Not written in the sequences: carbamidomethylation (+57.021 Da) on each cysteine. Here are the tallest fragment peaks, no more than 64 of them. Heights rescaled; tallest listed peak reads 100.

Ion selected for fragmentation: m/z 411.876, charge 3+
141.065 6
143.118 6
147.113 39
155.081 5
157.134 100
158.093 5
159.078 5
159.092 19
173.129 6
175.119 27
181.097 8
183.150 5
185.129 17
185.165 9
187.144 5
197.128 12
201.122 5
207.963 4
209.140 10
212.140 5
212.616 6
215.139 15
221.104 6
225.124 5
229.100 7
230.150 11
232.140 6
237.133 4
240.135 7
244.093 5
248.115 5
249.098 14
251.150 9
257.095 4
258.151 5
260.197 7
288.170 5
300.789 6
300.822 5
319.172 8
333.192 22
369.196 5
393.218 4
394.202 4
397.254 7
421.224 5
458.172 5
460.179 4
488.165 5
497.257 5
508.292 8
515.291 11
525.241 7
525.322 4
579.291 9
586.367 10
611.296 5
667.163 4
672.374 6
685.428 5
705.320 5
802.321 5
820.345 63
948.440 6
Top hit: AITKDENEWK (99%)
Elemental formula: C54H84N14O19
Matched intensity: 51%
Bond coverage: 6 of 9
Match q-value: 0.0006
Protein: Protein CDV3 homolog (Cdv3, Q5XIM5)
Protein positions: 102-111
Protein's organism: Rattus norvegicus
Observed mass: 1232.606 Da
Assignments: a2 157.13 | y6 820.35 | y1 147.11 | y2 333.19 | Imm-W 159.09 | b2 185.13 | int(IT) 215.14 | int(IT-H2O) 197.13 | int(TK) 230.15 | y7 948.44 | y5 705.32 | int(DENE) 488.17 | int(TK-H2O) 212.14 | int(IT-CO) 187.14 | int(EN) 244.09

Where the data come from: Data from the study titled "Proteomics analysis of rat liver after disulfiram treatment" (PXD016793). This one is from Rattus norvegicus. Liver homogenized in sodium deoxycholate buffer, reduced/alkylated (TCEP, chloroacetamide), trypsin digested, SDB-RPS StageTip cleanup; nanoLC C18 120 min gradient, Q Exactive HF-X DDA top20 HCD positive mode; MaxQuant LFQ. Digestion was done with trypsin. Fragmentation: HCD.